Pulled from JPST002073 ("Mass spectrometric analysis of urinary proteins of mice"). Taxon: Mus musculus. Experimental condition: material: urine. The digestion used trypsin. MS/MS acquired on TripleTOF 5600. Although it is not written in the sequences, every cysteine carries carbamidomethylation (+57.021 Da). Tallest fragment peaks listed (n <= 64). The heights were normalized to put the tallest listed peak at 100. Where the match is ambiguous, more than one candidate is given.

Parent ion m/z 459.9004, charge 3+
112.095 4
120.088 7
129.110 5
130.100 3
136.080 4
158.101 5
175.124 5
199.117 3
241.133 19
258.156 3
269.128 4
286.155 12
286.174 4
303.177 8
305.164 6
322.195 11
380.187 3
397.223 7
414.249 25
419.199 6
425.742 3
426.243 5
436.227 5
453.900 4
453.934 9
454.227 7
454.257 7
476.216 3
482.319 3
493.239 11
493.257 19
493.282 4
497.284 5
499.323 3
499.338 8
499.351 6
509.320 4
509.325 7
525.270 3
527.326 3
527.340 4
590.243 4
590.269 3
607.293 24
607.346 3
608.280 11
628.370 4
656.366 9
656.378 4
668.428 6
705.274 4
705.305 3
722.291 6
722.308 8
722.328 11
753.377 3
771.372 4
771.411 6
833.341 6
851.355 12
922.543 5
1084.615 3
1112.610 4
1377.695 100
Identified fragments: {"175.124": "y1 +R", "322.195": "y2 +F", "436.227": "y3 +N", "493.257": "y4 +G", "607.293": "y5 +N", "722.328": "y6 +D", "851.355": "y7 +E", "286.155": "b2 +RE", "414.249": "b3 +K", "527.326": "b4 +I", "656.378": "b5 +E", "771.411": "b6 +D", "305.164": "y2-NH3", "419.199": "y3-NH3", "476.216": "y4-NH3", "590.269": "y5-NH3", "705.305": "y6-NH3", "833.341": "y7-H2O", "269.128": "b2-NH3", "397.223": "b3-NH3", "199.117": "b3-NH3++", "509.320": "b4-H2O", "753.377": "b6-H2O", "258.156": "a2", "499.338": "a4", "453.900": "parent-H2O+++", "454.227": "parent-NH3+++", "1377.695": "parent"}
Sequence: REKIEDNGNFR - 0.99
Calculated mass: 1376.6797 Da
Mass error: -0.2 ppm
Intensity explained: 60%
Backbone bonds with an ion: 9 of 10
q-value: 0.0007
Neutral mass: 1376.679 Da
Stretches of unproven order: R1-E2